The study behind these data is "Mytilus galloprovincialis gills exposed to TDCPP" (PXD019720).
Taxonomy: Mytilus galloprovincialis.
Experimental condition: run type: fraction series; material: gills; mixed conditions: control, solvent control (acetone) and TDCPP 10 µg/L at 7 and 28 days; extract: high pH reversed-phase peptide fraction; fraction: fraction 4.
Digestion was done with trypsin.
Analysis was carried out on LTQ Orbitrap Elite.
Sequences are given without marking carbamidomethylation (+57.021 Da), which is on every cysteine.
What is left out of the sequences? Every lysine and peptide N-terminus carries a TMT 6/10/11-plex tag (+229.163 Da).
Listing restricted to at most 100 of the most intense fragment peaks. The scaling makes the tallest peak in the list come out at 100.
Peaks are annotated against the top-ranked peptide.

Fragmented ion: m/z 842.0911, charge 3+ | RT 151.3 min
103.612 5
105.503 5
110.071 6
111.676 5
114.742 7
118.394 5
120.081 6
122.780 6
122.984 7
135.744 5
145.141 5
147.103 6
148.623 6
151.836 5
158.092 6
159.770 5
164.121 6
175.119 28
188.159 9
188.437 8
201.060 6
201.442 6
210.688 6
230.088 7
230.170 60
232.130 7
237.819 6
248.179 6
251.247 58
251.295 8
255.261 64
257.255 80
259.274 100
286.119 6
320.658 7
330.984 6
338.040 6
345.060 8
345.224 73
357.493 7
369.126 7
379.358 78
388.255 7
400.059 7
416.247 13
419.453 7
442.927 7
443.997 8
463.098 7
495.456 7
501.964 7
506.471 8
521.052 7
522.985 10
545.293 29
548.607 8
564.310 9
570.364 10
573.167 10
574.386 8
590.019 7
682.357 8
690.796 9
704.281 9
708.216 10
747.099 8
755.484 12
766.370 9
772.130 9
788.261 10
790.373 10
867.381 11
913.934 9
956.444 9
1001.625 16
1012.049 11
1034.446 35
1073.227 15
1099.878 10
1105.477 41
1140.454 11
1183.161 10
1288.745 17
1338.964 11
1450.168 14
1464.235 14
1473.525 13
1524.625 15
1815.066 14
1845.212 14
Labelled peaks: 175.119 y1 | 345.224 y3 | 1001.625 y7 | 1288.745 y10 | 416.247 b1 | 545.293 b2 | 790.373 b4 | 1034.446 b6 | 1105.477 b7 | 158.092 y1-NH3 | 388.255 a1 | 230.170 whole tag
What it could be:
- WEMNEDAMATDKLADGIR 0.99
Formula: C102[13C]8H176N26[15N]2O35S2
Calculated monoisotopic mass: 2523.2503 Da
Explained intensity: 26%
Bond coverage: 9 of 17
Observed mass: 2523.251 Da